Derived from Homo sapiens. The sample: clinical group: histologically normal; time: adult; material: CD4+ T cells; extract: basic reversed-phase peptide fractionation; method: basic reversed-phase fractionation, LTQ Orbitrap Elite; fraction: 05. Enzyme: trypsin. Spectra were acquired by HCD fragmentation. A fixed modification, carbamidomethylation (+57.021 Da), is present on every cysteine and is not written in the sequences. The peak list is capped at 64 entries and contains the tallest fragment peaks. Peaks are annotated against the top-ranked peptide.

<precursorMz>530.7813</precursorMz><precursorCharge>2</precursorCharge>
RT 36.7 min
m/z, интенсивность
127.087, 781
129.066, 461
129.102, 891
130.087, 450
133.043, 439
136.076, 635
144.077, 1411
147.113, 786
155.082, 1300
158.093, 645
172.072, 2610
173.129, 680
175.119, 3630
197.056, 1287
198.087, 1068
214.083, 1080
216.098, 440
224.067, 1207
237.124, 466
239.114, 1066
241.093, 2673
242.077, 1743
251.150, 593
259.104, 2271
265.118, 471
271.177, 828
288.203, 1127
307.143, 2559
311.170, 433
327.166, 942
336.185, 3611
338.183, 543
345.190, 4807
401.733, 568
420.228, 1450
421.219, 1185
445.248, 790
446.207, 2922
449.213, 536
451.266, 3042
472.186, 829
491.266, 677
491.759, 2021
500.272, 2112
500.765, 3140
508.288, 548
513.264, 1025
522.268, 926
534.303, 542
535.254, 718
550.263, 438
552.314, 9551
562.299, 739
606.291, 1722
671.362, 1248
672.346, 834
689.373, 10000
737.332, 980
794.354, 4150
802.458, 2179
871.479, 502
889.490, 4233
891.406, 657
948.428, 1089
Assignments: 175.12 = y(1) +R; 288.20 = y(2) +L; 451.27 = y(3) +Y; 552.31 = y(4) +T; 689.37 = y(5) +H; 345.19 = y(5)++; 802.46 = y(6) +L; 401.73 = y(6)++; 889.49 = y(7) +S; 445.25 = y(7)++; 172.07 = b(1) +[+43.0058]-Q; 259.10 = b(2) +S; 158.09 = y(1)-NH3; 271.18 = y(2)-NH3; 534.30 = y(4)-H2O; 671.36 = y(5)-H2O; 672.35 = y(5)-NH3; 336.19 = y(5)-H2O++; 871.48 = y(7)-H2O; 241.09 = b(2)-H2O; 242.08 = b(2)-NH3; 144.08 = a(1); 522.27 = prec-NH3++; 237.12 = int(TY-CO); 239.11 = int(HT); 251.15 = int(LH); 265.12 = int(TY); 338.18 = int(SLH); 136.08 = Y immonium
Best hit: [+43.0058]-QSLHTYLR (prob. 99%)
Molecular formula: C46H73N15O14
Theoretical neutral mass: 1059.5461 Da
Intensity explained: 60%
Organism: Homo sapiens
Measured neutral mass: 1059.548 Da
Stretches of unproven order: none